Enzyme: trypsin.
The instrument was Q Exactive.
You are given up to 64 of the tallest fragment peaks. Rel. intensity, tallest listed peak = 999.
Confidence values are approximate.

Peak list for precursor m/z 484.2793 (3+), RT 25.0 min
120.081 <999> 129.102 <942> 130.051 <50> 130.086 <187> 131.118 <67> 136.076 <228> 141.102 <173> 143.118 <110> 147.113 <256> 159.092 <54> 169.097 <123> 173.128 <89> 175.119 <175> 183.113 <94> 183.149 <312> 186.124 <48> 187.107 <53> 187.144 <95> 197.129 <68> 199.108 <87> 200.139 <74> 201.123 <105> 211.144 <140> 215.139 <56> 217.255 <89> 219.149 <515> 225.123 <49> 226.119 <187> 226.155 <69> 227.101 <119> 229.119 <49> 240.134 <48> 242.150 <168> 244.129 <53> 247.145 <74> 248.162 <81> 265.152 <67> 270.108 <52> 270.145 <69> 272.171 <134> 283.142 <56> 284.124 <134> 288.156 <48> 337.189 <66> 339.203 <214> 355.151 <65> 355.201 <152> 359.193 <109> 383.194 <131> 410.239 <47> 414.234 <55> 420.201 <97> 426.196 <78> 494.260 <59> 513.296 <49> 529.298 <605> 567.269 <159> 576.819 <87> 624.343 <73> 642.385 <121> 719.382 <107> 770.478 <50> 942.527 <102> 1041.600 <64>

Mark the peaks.
147.113	y1 +K
529.298	y5
265.152	y5^2
642.385	y6 +L
770.478	y7 +K
942.527	y9 +GD
1041.600	y10 +V
169.097	b2 +AP
410.239	b4 +LQ
129.102	y1-H2O
130.086	y1-NH3
414.234	y4-H2O
576.819	y11-NH3^2
141.102	a2
284.124	internal-PEG
339.203	internal-PLQ
383.194	internal-PEGV

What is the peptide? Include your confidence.
#1 APLQVGDKLPEGVK (confidence 0.99)

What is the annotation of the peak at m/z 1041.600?
The ion y10 accounts for m/z 1041.600: the last 10 residues (VGDKLPEGVK), charge 1+.

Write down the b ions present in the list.
b2 and b4.

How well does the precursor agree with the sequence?
The expected m/z is 484.2803, making the error -2.1 ppm.